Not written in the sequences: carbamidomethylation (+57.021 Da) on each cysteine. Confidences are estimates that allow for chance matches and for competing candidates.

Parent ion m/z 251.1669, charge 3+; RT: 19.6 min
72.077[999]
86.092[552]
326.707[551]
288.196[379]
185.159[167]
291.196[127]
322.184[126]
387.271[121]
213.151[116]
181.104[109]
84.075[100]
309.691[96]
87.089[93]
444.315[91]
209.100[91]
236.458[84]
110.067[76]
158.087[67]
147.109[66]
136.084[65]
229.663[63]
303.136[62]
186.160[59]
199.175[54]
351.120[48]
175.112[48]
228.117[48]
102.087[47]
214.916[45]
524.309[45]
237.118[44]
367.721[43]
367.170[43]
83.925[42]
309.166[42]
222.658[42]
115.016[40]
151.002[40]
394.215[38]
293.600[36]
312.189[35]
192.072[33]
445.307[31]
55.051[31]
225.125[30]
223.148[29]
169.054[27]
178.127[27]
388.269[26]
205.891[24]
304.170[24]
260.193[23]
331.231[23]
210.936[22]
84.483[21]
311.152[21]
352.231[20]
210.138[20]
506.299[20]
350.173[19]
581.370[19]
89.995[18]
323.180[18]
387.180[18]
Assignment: VAHLALK
ID confidence: 0.90
Other candidates: nothing close
Modified residues: none
Calculated mass: 750.4752 Da
Precursor error: +4.9 ppm
Share of listed intensity explained: 15%
Backbone bonds with an ion: 6 of 6
Measured neutral mass: 750.479 Da
Residues whose order the peaks leave open: none
Annotation:
- 147.109: y1
- 222.658: y4²⁺
- 260.193: y2
- 326.707: y6²⁺
- 331.231: y3
- 444.315: y4
- 581.370: y5

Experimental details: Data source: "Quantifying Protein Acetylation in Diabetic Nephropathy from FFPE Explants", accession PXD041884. The sample under study is from Homo sapiens. Sample details: material: kidney explant tissue (formalin-fixed paraffin-embedded); clinical group: non-diabetic control. The digestion used trypsin. Instrument = 6550 iFunnel Q-TOF LC/MS; fragmentation = CID.